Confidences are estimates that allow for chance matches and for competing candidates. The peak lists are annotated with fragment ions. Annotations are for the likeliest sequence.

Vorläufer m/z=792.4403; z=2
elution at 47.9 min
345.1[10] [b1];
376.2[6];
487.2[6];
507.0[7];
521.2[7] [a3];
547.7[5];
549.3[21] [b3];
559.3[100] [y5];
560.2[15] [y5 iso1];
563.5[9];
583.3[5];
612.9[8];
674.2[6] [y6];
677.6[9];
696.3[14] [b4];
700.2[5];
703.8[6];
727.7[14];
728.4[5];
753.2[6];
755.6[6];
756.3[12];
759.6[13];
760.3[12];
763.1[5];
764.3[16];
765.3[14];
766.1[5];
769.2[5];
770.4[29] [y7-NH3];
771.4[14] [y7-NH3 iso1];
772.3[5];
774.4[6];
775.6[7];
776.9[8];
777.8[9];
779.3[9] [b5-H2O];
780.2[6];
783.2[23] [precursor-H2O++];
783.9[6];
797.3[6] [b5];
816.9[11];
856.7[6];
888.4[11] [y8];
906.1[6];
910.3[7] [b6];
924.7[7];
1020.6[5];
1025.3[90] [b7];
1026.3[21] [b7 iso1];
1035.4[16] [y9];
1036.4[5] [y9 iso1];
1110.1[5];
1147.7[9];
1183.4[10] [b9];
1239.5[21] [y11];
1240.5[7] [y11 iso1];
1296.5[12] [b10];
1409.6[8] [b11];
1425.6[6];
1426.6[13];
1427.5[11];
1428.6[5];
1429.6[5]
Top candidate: [+229.1629]-DGFFTLDSALLR
Chance of being right: 99%
Modified residues: a TMT 6/10/11-plex tag on the N-terminus
Molecular formula: C70[13C]4H115N16[15N]O21
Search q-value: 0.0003
Taxon: Homo sapiens

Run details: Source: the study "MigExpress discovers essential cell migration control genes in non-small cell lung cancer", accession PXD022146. Species: Homo sapiens. Sample details: material: cultured cells (cell lysate); medium: RPMI with 10% FBS. Proteolytic enzyme: trypsin. How were the spectra acquired? On Orbitrap Fusion Lumos, using CID. Fragments were measured at unit resolution, so match them within 0.5 m/z.